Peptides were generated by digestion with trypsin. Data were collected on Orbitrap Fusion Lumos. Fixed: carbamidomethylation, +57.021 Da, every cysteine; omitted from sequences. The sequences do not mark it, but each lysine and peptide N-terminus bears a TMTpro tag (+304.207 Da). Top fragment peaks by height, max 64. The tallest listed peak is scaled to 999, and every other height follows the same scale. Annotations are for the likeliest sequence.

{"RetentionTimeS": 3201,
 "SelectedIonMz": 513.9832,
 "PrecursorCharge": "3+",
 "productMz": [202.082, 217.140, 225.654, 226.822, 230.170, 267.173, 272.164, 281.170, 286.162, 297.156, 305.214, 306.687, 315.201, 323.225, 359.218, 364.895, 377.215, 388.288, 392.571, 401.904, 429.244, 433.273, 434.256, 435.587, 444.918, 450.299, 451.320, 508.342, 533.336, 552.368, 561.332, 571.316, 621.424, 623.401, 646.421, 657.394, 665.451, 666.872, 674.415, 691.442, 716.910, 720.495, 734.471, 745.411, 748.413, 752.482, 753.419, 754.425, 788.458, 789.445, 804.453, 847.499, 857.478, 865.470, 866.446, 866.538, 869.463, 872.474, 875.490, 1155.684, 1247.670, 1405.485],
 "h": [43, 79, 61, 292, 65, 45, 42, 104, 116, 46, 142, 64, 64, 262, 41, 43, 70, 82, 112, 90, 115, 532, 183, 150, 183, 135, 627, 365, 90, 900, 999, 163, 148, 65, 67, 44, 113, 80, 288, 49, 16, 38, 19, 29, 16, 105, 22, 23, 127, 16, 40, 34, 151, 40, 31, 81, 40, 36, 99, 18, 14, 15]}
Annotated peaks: y1 +K (451.320) | y2 +T (552.368) | y3 +L (665.451) | y4 +S (752.482) | b1 +Q (433.273) | b2 +Q (561.332) | b3 +L (674.415) | b4 +N (788.458) | b5 +S (875.490) | y4-18 (734.471) | b3-17 (657.394) | b5-18 (857.478) | a2 (533.336) | a3 (646.421) | a5 (847.499) | internal NS (202.082) | whole tag (305.214)
Peptide candidates: {"QQLNSLTK": "99%"}
Monoisotopic mass: 1538.9277 Da; Intensity explained: 54%; Backbone bonds with an ion: 7 of 7; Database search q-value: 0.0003